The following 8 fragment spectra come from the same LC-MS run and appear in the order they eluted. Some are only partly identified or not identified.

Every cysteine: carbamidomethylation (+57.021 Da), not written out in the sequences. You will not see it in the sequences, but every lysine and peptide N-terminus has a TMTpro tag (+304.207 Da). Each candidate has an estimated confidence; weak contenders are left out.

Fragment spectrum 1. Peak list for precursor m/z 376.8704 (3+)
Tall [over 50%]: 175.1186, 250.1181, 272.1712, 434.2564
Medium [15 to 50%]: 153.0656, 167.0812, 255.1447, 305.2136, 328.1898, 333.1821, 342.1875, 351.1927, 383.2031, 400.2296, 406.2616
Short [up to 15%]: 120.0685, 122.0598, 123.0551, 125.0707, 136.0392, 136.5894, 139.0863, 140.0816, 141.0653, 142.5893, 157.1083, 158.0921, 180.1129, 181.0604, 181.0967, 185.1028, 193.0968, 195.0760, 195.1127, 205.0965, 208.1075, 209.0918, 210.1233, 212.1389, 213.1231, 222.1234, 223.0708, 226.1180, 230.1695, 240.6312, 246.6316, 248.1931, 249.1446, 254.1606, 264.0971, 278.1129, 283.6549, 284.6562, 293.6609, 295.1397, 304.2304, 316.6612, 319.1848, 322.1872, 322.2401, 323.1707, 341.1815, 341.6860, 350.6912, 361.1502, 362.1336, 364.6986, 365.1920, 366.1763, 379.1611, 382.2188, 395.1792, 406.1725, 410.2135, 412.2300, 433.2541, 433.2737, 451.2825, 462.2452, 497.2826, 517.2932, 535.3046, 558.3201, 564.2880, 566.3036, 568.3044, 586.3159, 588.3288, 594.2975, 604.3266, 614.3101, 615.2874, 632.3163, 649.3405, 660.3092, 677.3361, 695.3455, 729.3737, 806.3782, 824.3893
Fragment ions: 136.5894 (y2²⁺); 139.0863 (S[Dehydrated]P-CO internal); 157.1083 (y1-H2O); 158.0921 (y1-NH3); 167.0812 (S[Dehydrated]P internal); 175.1186 (y1); 226.1180 (PQ internal); 240.6312 (y4-NH3²⁺); 249.1446 (y4²⁺); 254.1606 (y2-H2O); 255.1447 (y2-NH3); 272.1712 (y2); 283.6549 (y5²⁺); 295.1397 (S[Dehydrated]PQ internal); 305.2136 (whole tag); 323.1707 (PQP internal); 382.2188 (y3-H2O); 383.2031 (y3-NH3); 400.2296 (y3); 406.2616 (a1); 434.2564 (b1); 497.2826 (y4); 535.3046 (a2); 566.3036 (y5); 604.3266 (a3); 614.3101 (b3-H2O); 632.3163 (b3); 677.3361 (y6-H2O); 695.3455 (y6); 729.3737 (b4)
Best candidate: EES[Dehydrated]PQPR 90%
Molecular formula: C42[13C]7H78N12[15N]2O16
Share of listed intensity explained: 57%

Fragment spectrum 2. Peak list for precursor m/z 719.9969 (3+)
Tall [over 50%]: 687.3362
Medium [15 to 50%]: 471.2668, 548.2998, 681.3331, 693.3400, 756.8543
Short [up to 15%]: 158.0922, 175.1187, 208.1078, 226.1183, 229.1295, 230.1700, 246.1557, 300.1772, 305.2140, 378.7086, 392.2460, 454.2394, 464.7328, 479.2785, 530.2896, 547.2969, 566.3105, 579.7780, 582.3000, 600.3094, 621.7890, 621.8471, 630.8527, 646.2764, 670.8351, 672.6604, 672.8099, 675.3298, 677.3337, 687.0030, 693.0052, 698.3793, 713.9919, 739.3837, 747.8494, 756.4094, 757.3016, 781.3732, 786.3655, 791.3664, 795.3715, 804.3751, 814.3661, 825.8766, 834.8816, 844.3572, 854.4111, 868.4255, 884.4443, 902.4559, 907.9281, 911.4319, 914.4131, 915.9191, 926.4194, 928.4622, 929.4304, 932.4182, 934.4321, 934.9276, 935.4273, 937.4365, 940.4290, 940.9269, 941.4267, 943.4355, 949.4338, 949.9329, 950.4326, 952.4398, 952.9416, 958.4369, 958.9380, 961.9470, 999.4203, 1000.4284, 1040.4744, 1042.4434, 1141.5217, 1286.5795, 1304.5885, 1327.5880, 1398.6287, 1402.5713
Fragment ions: 158.0922 (y1-NH3); 175.1187 (y1); 226.1183 (PQ internal); 229.1295 (y2-NH3); 246.1557 (y2); 305.2140 (whole tag); 378.7086 (y6²⁺); 392.2460 (b1); 454.2394 (y4-NH3); 464.7328 (y8²⁺); 471.2668 (y4); 479.2785 (b2); 548.2998 (b3-H3PO4); 579.7780 (y10²⁺); 582.3000 (y5-H2O); 600.3094 (y5); 646.2764 (b3); 672.8099 (y12²⁺); 687.3362 (precursor-H3PO4³⁺); 713.9919 (precursor-H2O³⁺); 739.3837 (y6-NH3); 747.8494 (y14-H2O²⁺); 756.4094 (y6); 756.8543 (y14²⁺); 786.3655 (a5); 791.3664 (y15-H3PO4²⁺); 795.3715 (b13-H3PO4²⁺); 814.3661 (b5); 834.8816 (y16-H3PO4²⁺); 844.3572 (b13²⁺); 854.4111 (y7-NH3); 902.4559 (b7-H3PO4); 907.9281 (b15-H3PO4²⁺); 911.4319 (y8-NH3); 928.4622 (y8); 1000.4284 (b7); 1040.4744 (y9-NH3); 1141.5217 (y10-NH3); 1304.5885 (b11-H3PO4); 1327.5880 (y12-NH3); 1398.6287 (y13-NH3); 1402.5713 (b11)
Best candidate: SSS[Phospho]PAGETEGDREPQAR 99%
Molecular formula: C77[13C]7H138N25[15N]2O37P
Share of listed intensity explained: 61%

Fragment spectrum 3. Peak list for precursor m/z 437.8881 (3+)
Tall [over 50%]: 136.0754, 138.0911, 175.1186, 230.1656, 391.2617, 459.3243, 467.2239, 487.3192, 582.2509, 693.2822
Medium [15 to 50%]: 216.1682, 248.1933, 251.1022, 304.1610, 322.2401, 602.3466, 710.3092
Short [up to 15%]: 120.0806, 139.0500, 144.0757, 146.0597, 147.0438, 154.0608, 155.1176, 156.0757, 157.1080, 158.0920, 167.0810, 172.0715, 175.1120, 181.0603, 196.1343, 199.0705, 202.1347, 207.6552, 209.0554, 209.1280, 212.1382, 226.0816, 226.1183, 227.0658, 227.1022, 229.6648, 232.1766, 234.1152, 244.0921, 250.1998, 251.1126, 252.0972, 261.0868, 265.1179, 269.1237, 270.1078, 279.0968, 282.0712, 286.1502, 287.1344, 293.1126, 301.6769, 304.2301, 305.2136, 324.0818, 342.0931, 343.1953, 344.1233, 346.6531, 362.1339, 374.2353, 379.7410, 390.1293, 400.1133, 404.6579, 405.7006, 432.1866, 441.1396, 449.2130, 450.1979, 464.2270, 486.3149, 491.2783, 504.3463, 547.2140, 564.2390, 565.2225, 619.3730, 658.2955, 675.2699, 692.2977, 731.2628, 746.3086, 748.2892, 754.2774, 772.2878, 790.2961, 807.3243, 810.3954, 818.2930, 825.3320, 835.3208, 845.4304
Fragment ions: 136.0754 (Imm-Y); 157.1080 (y1-H2O); 158.0920 (y1-NH3); 175.1186 (y1); 234.1152 (y3²⁺); 244.0921 (DQ internal); 251.1022 (DY-CO internal); 265.1179 (YE-CO internal); 279.0968 (DY internal); 286.1502 (y2-H2O); 287.1344 (y2-NH3); 293.1126 (YE internal); 304.1610 (y2); 305.2136 (whole tag); 346.6531 (y5-H2O²⁺); 374.2353 (b1); 404.6579 (y6-NH3²⁺); 449.2130 (y3-H2O); 450.1979 (y3-NH3); 459.3243 (a2); 467.2239 (y3); 487.3192 (b2); 564.2390 (y4-H2O); 565.2225 (y4-NH3); 582.2509 (y4); 602.3466 (b3); 692.2977 (y5-H2O); 693.2822 (y5-NH3); 710.3092 (y5); 807.3243 (y6-H2O); 825.3320 (y6); 845.4304 (b5)
Best candidate: S[Dehydrated]IDQDYER 90%
Molecular formula: C50[13C]7H87N13[15N]2O20
Share of listed intensity explained: 58%

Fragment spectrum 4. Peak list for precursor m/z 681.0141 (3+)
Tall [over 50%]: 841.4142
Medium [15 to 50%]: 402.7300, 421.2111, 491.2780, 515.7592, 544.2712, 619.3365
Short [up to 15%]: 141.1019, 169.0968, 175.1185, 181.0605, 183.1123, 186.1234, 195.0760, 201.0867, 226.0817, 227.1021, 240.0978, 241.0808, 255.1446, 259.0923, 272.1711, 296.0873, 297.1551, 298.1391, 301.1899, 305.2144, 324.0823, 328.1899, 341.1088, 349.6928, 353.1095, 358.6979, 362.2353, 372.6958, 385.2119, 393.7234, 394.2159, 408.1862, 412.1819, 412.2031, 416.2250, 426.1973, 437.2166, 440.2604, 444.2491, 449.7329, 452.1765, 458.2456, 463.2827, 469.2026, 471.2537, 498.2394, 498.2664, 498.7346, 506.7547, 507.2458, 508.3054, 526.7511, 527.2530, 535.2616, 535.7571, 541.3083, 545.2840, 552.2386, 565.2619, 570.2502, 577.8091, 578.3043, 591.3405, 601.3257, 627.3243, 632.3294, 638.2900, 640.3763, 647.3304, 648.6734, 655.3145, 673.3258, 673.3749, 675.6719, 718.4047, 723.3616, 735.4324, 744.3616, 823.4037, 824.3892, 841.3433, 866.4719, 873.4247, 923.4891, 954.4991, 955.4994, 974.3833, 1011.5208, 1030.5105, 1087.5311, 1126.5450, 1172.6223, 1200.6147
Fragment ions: 141.1019 (PA-CO internal); 169.0968 (PA internal); 175.1185 (y1); 201.0867 (AE internal); 226.0817 (QN[Ammonia-loss] internal); 255.1446 (y2-NH3); 272.1711 (y2); 298.1391 (PAE internal); 305.2144 (whole tag); 362.2353 (b1); 412.1819 (VSQN[Ammonia-loss] internal); 412.2031 (y8-H2O²⁺); 416.2250 (y4); 421.2111 (y8²⁺); 426.1973 (PAEQ internal); 463.2827 (a2); 491.2780 (b2); 527.2530 (y5-NH3); 570.2502 (PAEQGS internal); 591.3405 (a3); 601.3257 (b3-H2O); 619.3365 (b3); 655.3145 (y6-H2O); 673.3258 (y6); 718.4047 (b4); 744.3616 (y7); 823.4037 (y8-H2O); 824.3892 (y8-NH3); 841.4142 (y8); 954.4991 (y9); 955.4994 (y9 13C); 1011.5208 (y10); 1030.5105 (b7); 1087.5311 (b8); 1172.6223 (a9); 1200.6147 (b9)
Best candidate: GEQVSQN[Ammonia-loss]GLPAEQGSPR 40% or GEQVSQ[Ammonia-loss]NGLPAEQGSPR 35%
The peaks do not settle the modification site.

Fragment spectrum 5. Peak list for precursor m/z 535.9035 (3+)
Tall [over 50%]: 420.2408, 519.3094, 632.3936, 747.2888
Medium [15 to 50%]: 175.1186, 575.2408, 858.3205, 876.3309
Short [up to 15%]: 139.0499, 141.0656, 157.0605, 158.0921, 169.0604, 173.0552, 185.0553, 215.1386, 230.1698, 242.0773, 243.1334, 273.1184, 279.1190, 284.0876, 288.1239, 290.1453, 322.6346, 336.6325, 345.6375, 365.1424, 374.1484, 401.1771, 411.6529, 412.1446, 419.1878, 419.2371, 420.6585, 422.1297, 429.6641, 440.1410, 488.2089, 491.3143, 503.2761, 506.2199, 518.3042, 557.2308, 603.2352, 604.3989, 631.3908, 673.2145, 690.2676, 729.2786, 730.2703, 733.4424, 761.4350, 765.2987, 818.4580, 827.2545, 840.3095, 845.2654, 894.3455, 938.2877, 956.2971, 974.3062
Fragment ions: 158.0921 (y1-NH3); 173.0552 (GD internal); 175.1186 (y1); 215.1386 (LE-CO internal); 243.1334 (LE internal); 273.1184 (y2-NH3); 288.1239 (y5-H3PO4²⁺); 290.1453 (y2); 345.6375 (y6-H3PO4²⁺); 374.1484 (y7-H3PO4²⁺); 401.1771 (y3-H2O); 419.1878 (y3); 420.2408 (b1); 488.2089 (y4-H2O); 491.3143 (a2); 506.2199 (y4); 519.3094 (b2); 575.2408 (y5-H3PO4); 604.3989 (a3); 632.3936 (b3); 673.2145 (y5); 690.2676 (y6-H3PO4); 733.4424 (a4); 747.2888 (y7-H3PO4); 761.4350 (b4); 818.4580 (b5); 827.2545 (y7-H2O); 845.2654 (y7); 876.3309 (y8-H3PO4); 956.2971 (y8-H2O); 974.3062 (y8)
Best candidate: DVLEGDS[Phospho]SEDR 95%
Molecular formula: C55[13C]7H102N15[15N]2O30P
Share of listed intensity explained: 83%
Termini: one end was not made by the enzyme

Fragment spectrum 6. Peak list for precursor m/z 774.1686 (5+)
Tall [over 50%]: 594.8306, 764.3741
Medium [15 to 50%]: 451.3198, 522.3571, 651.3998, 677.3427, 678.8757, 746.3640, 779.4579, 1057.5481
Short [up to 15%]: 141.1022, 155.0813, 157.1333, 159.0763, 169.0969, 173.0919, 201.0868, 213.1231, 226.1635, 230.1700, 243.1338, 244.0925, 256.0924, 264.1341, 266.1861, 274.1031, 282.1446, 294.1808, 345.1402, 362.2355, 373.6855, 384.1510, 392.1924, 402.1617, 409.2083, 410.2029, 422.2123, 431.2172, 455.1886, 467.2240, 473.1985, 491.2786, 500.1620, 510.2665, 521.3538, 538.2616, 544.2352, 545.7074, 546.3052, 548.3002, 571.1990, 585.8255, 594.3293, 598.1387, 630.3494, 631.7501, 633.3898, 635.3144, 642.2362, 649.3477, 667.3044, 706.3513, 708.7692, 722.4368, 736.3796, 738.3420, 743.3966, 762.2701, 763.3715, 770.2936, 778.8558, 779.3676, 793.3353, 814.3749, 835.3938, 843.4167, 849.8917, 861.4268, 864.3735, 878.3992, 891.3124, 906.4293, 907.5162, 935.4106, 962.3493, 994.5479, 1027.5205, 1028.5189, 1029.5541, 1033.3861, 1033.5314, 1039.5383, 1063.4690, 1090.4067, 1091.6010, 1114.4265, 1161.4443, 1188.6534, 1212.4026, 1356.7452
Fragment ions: 141.1022 (PA-CO internal); 155.0813 (AT-H2O internal); 159.0763 (TG internal); 169.0969 (PA internal); 173.0919 (AT internal); 201.0868 (EA internal); 226.1635 (y1²⁺); 243.1338 (IE internal); 244.0925 (GDA internal); 256.0924 (GES-H2O internal); 264.1341 (SPP-H2O internal); 274.1031 (GES internal); 282.1446 (SPP internal); 294.1808 (PPV internal); 345.1402 (ATGD internal); 362.2355 (b1); 409.2083 (PPVN[Deamidated] internal); 410.2029 (PPSQ internal); 451.3198 (y1); 467.2240 (PPSQG internal); 491.2786 (b2); 522.3571 (y2); 538.2616 (PPSQGA internal); 546.3052 (y8²⁺); 548.3002 (b3); 585.8255 (y9-H2O²⁺); 594.8306 (y9²⁺); 630.3494 (y10²⁺); 633.3898 (y3-H2O); 649.3477 (a4); 651.3998 (y3); 677.3427 (b4); 678.8757 (y11²⁺); 722.4368 (y4); 736.3796 (a5); 743.3966 (y12²⁺); 746.3640 (b5-H2O); 764.3741 (b5); 779.4579 (y5); 843.4167 (b6-H2O); 861.4268 (b6); 907.5162 (y6); 994.5479 (y7); 1027.5205 (y19-NH3²⁺); 1029.5541 (a8); 1039.5383 (b8-H2O); 1057.5481 (b8); 1091.6010 (y8); 1188.6534 (y9); 1356.7452 (y11)
Best candidate: GEGESPPVN[Deamidated]GT[Phospho]DEAAGATGDAIEPAPPSQGAEAK 90%
Molecular formula: C147[13C]14H255N38[15N]4O65P
Share of listed intensity explained: 79%

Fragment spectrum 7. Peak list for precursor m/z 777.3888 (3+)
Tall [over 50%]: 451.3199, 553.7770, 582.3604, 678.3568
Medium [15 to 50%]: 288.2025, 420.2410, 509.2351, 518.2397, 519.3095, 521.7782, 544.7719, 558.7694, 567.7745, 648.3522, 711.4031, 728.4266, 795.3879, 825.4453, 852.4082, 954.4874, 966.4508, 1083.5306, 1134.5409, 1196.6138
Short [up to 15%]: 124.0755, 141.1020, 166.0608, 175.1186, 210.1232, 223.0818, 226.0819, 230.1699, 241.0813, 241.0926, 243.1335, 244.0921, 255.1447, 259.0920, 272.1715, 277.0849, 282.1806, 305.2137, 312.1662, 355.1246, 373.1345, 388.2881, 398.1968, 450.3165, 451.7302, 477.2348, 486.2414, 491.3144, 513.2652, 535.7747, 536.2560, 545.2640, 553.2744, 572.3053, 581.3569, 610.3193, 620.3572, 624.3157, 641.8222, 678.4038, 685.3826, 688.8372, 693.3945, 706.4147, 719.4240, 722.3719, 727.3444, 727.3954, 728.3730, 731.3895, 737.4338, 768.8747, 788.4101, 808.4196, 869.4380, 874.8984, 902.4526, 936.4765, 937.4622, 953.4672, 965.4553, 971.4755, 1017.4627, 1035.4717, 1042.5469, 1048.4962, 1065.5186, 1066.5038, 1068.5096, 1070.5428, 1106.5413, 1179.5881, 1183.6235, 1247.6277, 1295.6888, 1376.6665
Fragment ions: 223.0818 (GNS[Dehydrated]-H2O internal); 226.0819 (EN-H2O internal); 241.0813 (EE-H2O internal); 241.0926 (GNS[Dehydrated] internal); 243.1335 (IE internal); 244.0921 (EN internal); 259.0920 (EE internal); 277.0849 (EM[Oxidation] internal); 282.1806 (S[Dehydrated]VI internal); 305.2137 (whole tag); 355.1246 (EEN-H2O internal); 373.1345 (EEN internal); 420.2410 (b1); 451.3199 (y1); 491.3144 (a2); 519.3095 (b2); 582.3604 (y2); 620.3572 (a3); 648.3522 (b3); 693.3945 (y3-H2O); 711.4031 (y3); 731.3895 (b4-CH4SO); 788.4101 (b5-CH4SO); 795.3879 (b4); 808.4196 (y4-NH3); 825.4453 (y4); 852.4082 (b5); 902.4526 (b6-CH4SO); 936.4765 (y5-H2O); 937.4622 (y5-NH3); 954.4874 (y5); 966.4508 (b6); 971.4755 (b7-CH4SO); 1017.4627 (b7-H2O); 1035.4717 (b7); 1065.5186 (y6-H2O); 1066.5038 (y6-NH3); 1070.5428 (b8-CH4SO); 1083.5306 (y6); 1106.5413 (a8); 1134.5409 (b8); 1179.5881 (y7-NH3); 1183.6235 (b9-CH4SO); 1196.6138 (y7); 1247.6277 (b9); 1295.6888 (y8); 1376.6665 (b10)
Best candidate: DVEM[Oxidation]GNS[Dehydrated]VIEENEMK 90%
Molecular formula: C85[13C]14H162N20[15N]4O35S2
Share of listed intensity explained: 52%

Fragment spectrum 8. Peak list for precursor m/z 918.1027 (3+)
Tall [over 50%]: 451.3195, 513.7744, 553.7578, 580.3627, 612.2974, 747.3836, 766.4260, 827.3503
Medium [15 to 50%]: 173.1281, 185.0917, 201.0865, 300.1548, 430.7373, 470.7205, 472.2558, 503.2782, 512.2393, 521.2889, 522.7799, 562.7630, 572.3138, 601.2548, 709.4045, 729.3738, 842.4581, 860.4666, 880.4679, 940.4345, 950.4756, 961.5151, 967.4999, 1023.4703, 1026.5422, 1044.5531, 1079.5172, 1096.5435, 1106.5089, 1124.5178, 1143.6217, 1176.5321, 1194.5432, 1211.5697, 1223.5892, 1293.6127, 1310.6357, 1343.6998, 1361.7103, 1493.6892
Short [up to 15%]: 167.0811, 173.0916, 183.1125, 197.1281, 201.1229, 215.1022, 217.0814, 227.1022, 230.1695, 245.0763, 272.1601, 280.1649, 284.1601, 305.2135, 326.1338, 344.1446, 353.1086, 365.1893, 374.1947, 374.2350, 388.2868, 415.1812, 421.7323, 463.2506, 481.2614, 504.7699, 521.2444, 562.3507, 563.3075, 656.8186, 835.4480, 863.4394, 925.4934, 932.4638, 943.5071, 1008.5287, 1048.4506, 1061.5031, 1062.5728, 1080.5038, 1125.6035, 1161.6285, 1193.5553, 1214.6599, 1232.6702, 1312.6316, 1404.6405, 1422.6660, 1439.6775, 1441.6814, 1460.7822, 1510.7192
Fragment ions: 173.0916 (AE-CO internal); 173.1281 (TV-CO internal); 183.1125 (TV-H2O internal); 201.0865 (AE internal); 201.1229 (TV internal); 215.1022 (VD internal); 217.0814 (ES internal); 227.1022 (EP internal); 245.0763 (DE internal); 272.1601 (TVA internal); 300.1548 (VAE internal); 305.2135 (whole tag); 326.1338 (EVD-H2O internal); 344.1446 (EVD internal); 415.1812 (AEVD internal); 451.3195 (y1); 503.2782 (b2-H3PO4); 562.3507 (y2-H2O); 580.3627 (y2); 601.2548 (b2); 709.4045 (y3); 729.3738 (b4-H3PO4); 766.4260 (y4); 827.3503 (b4); 842.4581 (b5-H3PO4); 863.4394 (y5-NH3); 880.4679 (y5); 940.4345 (b5); 943.5071 (b6-H3PO4); 950.4756 (y6-NH3); 967.4999 (y6); 1023.4703 (b6-H2O); 1044.5531 (b7-H3PO4); 1079.5172 (y7-NH3); 1096.5435 (y7); 1124.5178 (b7-H2O); 1143.6217 (b8-H3PO4); 1193.5553 (y8-H2O); 1194.5432 (y8-NH3); 1211.5697 (y8); 1214.6599 (b9-H3PO4); 1223.5892 (b8-H2O); 1293.6127 (y9-NH3); 1310.6357 (y9); 1312.6316 (b9); 1343.6998 (b10-H3PO4); 1422.6660 (y10-NH3); 1439.6775 (y10); 1441.6814 (b10); 1493.6892 (y11-NH3); 1510.7192 (y11)
Best candidate: S[Phospho]EPELTTVAEVDESNGEEK as its M+1 isotope 90%
Molecular formula: C100[13C]14H186N23[15N]4O48P
Share of listed intensity explained: 59%

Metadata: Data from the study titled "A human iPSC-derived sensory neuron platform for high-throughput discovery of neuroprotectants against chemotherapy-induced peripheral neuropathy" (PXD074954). This sample is of Homo sapiens origin. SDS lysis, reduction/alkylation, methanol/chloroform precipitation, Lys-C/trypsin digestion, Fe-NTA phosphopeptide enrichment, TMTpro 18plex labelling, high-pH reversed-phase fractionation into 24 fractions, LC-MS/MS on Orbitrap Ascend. Experimental condition: run type: fraction series; extract: Fe-NTA phosphopeptide enrichment; fraction: 17. The protein sample was treated with trypsin for digestion. Fragmentation: HCD; instrument: Orbitrap Ascend.